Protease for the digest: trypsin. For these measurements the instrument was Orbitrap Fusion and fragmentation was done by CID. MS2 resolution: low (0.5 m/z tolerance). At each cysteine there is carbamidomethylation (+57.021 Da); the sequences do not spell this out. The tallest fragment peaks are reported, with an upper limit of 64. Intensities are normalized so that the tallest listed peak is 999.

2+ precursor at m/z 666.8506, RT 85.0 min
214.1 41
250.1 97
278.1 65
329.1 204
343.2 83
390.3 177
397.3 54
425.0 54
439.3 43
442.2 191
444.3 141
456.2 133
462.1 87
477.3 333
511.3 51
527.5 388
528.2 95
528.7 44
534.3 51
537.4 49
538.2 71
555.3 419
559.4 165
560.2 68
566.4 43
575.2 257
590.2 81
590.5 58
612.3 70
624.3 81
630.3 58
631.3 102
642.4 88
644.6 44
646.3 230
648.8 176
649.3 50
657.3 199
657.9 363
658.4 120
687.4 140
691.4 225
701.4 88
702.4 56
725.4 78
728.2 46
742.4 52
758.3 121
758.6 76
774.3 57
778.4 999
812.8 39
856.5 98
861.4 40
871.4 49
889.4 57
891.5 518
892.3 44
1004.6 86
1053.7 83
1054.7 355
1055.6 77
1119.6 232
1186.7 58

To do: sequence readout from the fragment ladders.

Neutral precursor mass: 1331.687 Da, from m/z 666.8506 at charge 2+.

Series: y; read from: C-terminus; start: water plus a proton (19.018):
y? 390.3: +371.3 = a gap (residues unknown)
y? 477.3: +87.0 = S
y? 590.2: +112.9 = L/I
y? 691.4: +101.2 = T
y? 778.4: +87.0 = S
y? 891.5: +113.1 = L/I
y? 1004.6: +113.1 = L/I
y? 1119.6: +115.0 = D
Between the last y ion and the whole peptide (MH+): 213.1 = a gap that fits G + R, or N + V (order open)

b series | from N-terminus | start H+ (1.007):
b2 214.1: +213.1 = a gap that fits G + R, or N + V (order open)
b3 329.1: +115.0 = D
b4 442.2: +113.1 = L/I
b5 555.3: +113.1 = L/I
b6 642.4: +87.1 = S
b8 856.5: +214.1 = a gap that fits D + V, or L/I + T (order open)
b? 1186.7: +330.2 = a gap (residues unknown)
From the last b ion to the whole peptide (MH+, less water): 128.0 = K/Q

Across the two ladders, b 1186.7 to the complement of y 390.3: 243.3 = a gap that fits D + K/Q, or E + N, or G + W, or R + S (order open)

Together the steps give <213.1>DLLSTLS<243.3>(K/Q), with each open stretch written as its mass. Each L may be isoleucine.

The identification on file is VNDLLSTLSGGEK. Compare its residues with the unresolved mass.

213.1 = VN (calculated 213.111)
243.3 = GGE (calculated 243.086)
The peptide's calculated mass is 1331.693 Da.

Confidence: 0.99
Fragment ions: y(4) = 390.3, y(5) = 477.3, y(6) = 590.2, y(7) = 691.4, y(8) = 778.4, y(9) = 891.5, y(10) = 1004.6, y(11) = 1119.6, b(2) = 214.1, b(3) = 329.1, b(4) = 442.2, b(5) = 555.3, b(6) = 642.4, b(8) = 856.5, b(12) = 1186.7, b(5)-H2O = 537.4, b(5)-NH3 = 538.2, b(6)-H2O = 624.3, b(7)-H2O = 725.4, p-H2O++ = 657.9